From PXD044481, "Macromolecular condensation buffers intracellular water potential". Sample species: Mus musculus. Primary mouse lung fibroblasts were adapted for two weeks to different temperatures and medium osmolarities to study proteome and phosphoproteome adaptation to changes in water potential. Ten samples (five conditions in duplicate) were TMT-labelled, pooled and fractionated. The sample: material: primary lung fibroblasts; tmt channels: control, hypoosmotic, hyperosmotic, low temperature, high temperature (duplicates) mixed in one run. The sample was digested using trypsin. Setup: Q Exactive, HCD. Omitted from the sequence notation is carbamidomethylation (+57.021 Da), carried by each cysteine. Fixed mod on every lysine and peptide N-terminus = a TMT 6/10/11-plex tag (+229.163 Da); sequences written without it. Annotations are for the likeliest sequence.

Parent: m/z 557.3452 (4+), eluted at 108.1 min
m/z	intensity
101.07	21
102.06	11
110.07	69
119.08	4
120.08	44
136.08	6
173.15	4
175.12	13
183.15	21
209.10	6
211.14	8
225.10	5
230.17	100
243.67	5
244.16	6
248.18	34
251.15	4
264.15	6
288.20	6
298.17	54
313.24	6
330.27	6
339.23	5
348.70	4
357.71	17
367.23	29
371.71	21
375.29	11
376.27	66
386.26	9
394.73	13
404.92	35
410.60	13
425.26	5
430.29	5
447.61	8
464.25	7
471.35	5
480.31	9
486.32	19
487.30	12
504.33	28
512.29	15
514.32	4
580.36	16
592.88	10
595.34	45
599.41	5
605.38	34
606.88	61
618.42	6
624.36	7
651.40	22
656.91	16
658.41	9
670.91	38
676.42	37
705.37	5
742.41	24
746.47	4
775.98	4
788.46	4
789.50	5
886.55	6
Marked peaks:
| m/z | ion |
|---|---|
| 376.27 | y1 |
| 504.33 | y2 |
| 605.38 | y3 |
| 676.42 | y4 |
| 789.50 | y5 |
| 886.55 | y6 |
| 367.23 | b1 |
| 480.31 | b2 |
| 595.34 | b3 |
| 298.17 | b3++ |
| 742.41 | b4 |
| 371.71 | b4++ |
| 606.88 | b6++ |
| 404.92 | b6+++ |
| 670.91 | b7++ |
| 447.61 | b7+++ |
| 775.98 | b9++ |
| 486.32 | y2-H2O |
| 487.30 | y2-NH3 |
| 244.16 | y2-NH3++ |
| 658.41 | y4-H2O |
| 339.23 | a1 |
| 183.15 | PL-CO internal |
| 211.14 | PL internal |
| 471.35 | LK internal |
| 599.41 | LKQ internal |
| 618.42 | FLK internal |
| 746.47 | FLKQ internal |
| 101.07 | imm. Q |
| 110.07 | imm. H |
| 120.08 | imm. F |
| 230.17 | intact tag |
Potential peptides:
* HLDFLKQPLATQK (prob. 99%)
Elemental formula: C95[13C]12H175N22[15N]3O25
Calculated mass: 2225.3505 Da
Explained intensity: 74%
Cleavages seen: 11 of 12
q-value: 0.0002
Source protein: Microtubule-associated protein 1B (Map1b, P14873)
Observed mass: 2225.352 Da
Order taken from the database: L5-K6